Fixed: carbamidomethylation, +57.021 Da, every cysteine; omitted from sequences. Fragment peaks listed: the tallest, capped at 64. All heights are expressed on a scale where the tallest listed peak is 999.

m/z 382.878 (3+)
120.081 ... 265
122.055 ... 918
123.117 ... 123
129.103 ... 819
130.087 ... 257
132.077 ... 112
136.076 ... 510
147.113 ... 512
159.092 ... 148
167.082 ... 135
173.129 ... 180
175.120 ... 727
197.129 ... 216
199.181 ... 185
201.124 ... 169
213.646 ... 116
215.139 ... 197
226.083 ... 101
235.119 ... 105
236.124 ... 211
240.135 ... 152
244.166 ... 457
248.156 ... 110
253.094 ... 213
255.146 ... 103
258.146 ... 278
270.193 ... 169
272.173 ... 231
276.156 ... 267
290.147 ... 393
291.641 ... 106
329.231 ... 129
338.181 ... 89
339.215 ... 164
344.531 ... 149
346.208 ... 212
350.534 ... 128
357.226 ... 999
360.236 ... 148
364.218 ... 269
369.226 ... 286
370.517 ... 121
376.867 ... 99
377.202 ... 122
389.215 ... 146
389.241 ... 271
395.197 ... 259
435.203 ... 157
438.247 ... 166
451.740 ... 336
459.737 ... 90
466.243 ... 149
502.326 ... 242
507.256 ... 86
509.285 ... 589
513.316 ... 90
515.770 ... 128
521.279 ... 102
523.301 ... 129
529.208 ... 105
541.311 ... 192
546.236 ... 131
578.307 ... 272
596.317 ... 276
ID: KCEQVLIEK - 90%
Mods: only the fixed ones
Monoisotopic mass: 1145.6114 Da
Backbone bonds with an ion: 5 of 8
Taxon: Homo sapiens
Neutral mass: 1145.612 Da
Annotated peaks: [(129.103, "y(1)-H2O"), (130.087, "y(1)-NH3"), (147.113, "y(1)"), (258.146, "y(2)-H2O"), (276.156, "y(2)"), (377.202, "parent-NH3 3+"), (389.241, "y(3)"), (502.326, "y(4)"), (529.208, "b(4)-NH3"), (546.236, "b(4)")]

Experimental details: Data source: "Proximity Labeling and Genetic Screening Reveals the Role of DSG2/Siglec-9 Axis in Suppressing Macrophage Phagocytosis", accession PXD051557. Organism(s): Homo sapiens. The sample: strain: A375 melanoma cell line; material: cells; extract: streptavidin enrichment of biotinylated proteins. Digested with trypsin. Instrument and fragmentation method: Q Exactive, HCD.